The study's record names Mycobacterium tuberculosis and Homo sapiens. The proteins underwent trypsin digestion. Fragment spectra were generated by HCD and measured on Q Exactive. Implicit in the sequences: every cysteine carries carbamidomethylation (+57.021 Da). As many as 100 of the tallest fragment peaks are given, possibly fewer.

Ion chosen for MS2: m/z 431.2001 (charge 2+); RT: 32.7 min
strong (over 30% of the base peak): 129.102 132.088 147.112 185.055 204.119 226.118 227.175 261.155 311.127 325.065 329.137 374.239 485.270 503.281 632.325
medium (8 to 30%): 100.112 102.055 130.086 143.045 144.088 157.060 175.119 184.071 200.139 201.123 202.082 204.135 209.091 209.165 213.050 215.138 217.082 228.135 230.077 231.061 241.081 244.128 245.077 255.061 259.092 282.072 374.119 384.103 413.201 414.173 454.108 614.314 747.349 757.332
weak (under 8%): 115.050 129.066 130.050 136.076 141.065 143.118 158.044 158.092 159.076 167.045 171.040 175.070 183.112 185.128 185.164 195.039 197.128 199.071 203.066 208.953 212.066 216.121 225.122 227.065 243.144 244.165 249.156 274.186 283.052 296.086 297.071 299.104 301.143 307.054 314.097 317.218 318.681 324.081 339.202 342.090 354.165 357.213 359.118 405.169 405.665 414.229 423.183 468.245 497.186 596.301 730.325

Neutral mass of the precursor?
860.386 Da, where the mass equals 2 times (m/z − 1.00728).

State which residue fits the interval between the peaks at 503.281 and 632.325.
The separation is 129.044, consistent with glutamate (E) at residue mass 129.043.

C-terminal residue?
K (lysine).

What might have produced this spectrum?
NDEELNK
Estimated confidence: near certain, 99%

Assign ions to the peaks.
y1: 147.112
y2: 261.155
y3: 374.239
y4: 503.281
y5: 632.325
y6: 747.349
b2: 230.077
b3: 359.118
y1-H2O: 129.102
y1-NH3: 130.086
y2-H2O: 243.144
y2-NH3: 244.128
y3-NH3: 357.213
y4-H2O: 485.270
y5-H2O: 614.314
y6-NH3: 730.325
b2-H2O: 212.066
b2-NH3: 213.050
b3-NH3: 342.090
a2: 202.082
DEE internal: 374.119
immonium E: 102.055

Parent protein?
Histone H2A type 1-A (H2AC1, Q96QV6, Homo sapiens), residues 90 to 96; number of other genes with the same peptide: 12.

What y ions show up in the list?
y1, y2, y3, y4, y5 and y6.

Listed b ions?
b2 and b3.

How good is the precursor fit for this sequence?
By calculation the m/z is 431.2011, which means an error of -2.2 ppm.